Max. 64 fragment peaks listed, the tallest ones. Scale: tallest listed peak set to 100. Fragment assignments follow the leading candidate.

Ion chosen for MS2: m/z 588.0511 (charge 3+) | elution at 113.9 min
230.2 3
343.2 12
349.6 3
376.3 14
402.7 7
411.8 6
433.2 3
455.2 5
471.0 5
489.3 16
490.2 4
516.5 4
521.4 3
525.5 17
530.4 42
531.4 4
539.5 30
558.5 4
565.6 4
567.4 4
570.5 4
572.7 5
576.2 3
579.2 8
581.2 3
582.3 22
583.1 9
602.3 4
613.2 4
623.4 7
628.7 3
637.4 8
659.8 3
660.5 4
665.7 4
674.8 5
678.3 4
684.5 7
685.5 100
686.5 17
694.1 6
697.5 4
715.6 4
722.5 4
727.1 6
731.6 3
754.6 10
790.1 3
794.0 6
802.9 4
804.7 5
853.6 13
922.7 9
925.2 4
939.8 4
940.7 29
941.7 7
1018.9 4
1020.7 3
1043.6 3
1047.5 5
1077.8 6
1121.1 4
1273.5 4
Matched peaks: y(1) (376.3) | y(2) (489.3) | y(4) (685.5) | y(4)^2+ (343.2) | y(12)^2+ (731.6) | b(5) (697.5) | b(6) (754.6) | b(7) (853.6) | b(8) (940.7) | b(8)^2+ (471.0) | b(9) (1077.8) | b(9)^2+ (539.5) | b(11)^2+ (637.4) | b(12)^2+ (694.1) | y(3)-18 (570.5) | b(8)-18 (922.7) | b(9)-18^2+ (530.4) | b(10)-18^2+ (579.2) | precursor-18^3+ (582.3) | y(2) isotope (490.2) | y(4) isotope (686.5) | b(8) isotope (941.7)
Sequences that fit: {"[+229.1629]-ALIGLGVSHPVLK[+229.1629]": "99%"}
PTMs: a TMT 6/10/11-plex tag on the N-terminus and a TMT 6/10/11-plex tag on K13 | Formula: C77[13C]8H146N18[15N]2O19 | Explained intensity: 65% | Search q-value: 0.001 | Species: Homo sapiens | Observed mass: 1761.131 Da | Specificity: one end was not made by the enzyme | Order not shown by the fragments: L2-L5, P10-V11

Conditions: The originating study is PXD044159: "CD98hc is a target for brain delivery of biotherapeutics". Origin (species): Homo sapiens. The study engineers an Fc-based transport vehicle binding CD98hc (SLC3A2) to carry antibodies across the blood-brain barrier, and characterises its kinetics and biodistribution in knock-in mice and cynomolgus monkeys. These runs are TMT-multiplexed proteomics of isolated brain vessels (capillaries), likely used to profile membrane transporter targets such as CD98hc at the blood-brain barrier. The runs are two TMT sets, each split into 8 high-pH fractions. Digestion enzyme: trypsin. Instrument: Orbitrap Fusion; fragmentation: CID. Low-resolution MS/MS; allow 0.5 m/z on fragment masses.